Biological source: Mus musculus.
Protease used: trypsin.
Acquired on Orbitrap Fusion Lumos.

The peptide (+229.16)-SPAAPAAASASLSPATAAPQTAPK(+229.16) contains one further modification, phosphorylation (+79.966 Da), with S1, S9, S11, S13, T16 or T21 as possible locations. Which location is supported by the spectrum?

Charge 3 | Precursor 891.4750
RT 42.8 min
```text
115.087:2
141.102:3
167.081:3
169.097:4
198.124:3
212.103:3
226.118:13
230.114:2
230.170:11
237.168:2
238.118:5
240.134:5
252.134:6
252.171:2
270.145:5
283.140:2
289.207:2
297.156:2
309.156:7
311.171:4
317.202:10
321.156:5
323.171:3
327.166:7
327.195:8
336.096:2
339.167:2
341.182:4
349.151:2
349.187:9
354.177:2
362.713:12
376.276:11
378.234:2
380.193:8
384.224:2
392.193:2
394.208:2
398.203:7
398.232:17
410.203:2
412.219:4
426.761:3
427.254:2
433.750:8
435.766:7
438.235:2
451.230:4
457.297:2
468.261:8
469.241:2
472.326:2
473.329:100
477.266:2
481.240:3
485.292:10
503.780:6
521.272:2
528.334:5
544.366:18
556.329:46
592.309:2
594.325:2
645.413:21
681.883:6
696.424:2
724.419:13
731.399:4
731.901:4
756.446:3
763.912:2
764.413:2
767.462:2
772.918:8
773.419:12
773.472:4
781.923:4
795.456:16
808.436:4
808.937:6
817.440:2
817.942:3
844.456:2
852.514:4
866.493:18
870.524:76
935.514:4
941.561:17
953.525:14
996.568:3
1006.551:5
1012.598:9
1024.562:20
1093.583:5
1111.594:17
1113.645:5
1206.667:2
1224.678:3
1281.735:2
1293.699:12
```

The answer is S13, corresponding to (+229.16)-SPAAPAAASASLS(+79.97)PATAAPQTAPK(+229.16). Evidence: b11+ at 1111.594 and b12+ at 1224.678. Fits S13. Does not fit S11. Compatible with y9+ at 1113.645 and y11+ at 1281.735: S13. Not compatible: T16. The observation of b9+ at 953.525, b10+ at 1024.562 and b11+ at 1111.594 is consistent with S13 and inconsistent with S9.

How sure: 99%
Peak identities: 141.102 is internal PA-CO, 169.097 is internal PA, 198.124 is internal PQ-CO, 212.103 is internal QT-H2O, 226.118 is internal PQ, 230.114 is internal QT, 230.170 is intact tag, 237.168 is y2++, 240.134 is internal PAA, 252.134 is internal PAT-H2O, 270.145 is internal PAT, 289.207 is a1+, 297.156 is internal APQ, 309.156 is internal PQT-H2O, 311.171 is internal AAPA, 317.202 is b1+, 327.166 is internal PQT, 336.096 is internal S(+79.97)PA, 341.182 is internal PATA, 376.276 is y1+, 378.234 is y5-H2O++, 398.203 is internal APQT, 412.219 is internal PATAA, 426.761 is y6-H2O++, 427.254 is y6-NH3++, 435.766 is y6++, 457.297 is a3+, 469.241 is internal PAAASA, 473.329 is y2+, 485.292 is b3+, 528.334 is a4+, 544.366 is y3+, 556.329 is b4+, 645.413 is y4+, 696.424 is a6+, 724.419 is b6+, 756.446 is y5-NH3+, 767.462 is a7+, 773.472 is y5+, 795.456 is b7+, 852.514 is y6-H2O+, 866.493 is b8+, 870.524 is y6+, 935.514 is b9-H2O+, 941.561 is y7+, 953.525 is b9+, 996.568 is a10+, 1006.551 is b10-H2O+, 1012.598 is y8+, 1024.562 is b10+, 1093.583 is b11-H2O+, 1111.594 is b11+, 1113.645 is y9+, 1206.667 is b12-H2O+, 1224.678 is b12+, 1281.735 is y11+, 1293.699 is b13-H3PO4+